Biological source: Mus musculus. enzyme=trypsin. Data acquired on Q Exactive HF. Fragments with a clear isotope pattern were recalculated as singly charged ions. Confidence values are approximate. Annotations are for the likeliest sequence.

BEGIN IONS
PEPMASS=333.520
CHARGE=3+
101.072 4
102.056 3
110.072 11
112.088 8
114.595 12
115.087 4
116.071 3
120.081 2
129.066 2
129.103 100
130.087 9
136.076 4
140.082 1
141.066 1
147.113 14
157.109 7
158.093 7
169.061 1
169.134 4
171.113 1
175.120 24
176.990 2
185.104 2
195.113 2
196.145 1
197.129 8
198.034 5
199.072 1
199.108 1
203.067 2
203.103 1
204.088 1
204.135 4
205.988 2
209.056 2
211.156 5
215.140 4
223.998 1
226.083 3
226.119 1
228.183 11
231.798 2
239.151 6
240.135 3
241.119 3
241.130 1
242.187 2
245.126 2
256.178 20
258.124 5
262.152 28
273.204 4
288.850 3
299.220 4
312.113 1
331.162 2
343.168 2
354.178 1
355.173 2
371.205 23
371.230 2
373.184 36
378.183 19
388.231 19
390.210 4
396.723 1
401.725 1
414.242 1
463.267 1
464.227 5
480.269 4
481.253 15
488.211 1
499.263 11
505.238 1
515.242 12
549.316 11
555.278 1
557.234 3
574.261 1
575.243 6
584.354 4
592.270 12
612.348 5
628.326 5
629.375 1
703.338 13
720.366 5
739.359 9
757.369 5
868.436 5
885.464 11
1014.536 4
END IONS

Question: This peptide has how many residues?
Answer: 8 amino acid residues.

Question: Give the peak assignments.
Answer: 102.06 [Imm-E], 110.07 [Imm-H], 129.10 [y1-H2O], 130.09 [y1-NH3], 147.11 [y1], 204.14 [y2], 242.19 [b2], 258.12 [y4^2], 371.23 [b3], 378.18 [y3], 515.24 [y4], 628.33 [y5], 739.36 [y6-H2O], 757.37 [y6], 868.44 [y7-NH3], 885.46 [y7]

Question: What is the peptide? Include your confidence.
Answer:
  IKEIHC(+71.04)GK, 90%

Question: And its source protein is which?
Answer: DNA (cytosine-5)-methyltransferase 1 (Dnmt1, P13864), residues 1000 to 1007.

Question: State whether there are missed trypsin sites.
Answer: Yes, 1; the enzyme did not cut after K2.

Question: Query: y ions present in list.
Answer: y1, y2, y3, y4, y5, y6 and y7.

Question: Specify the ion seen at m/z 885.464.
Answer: The peak at m/z 885.464 belongs to y7, i.e. the last 7 residues (KEIHCGK), charge 1+.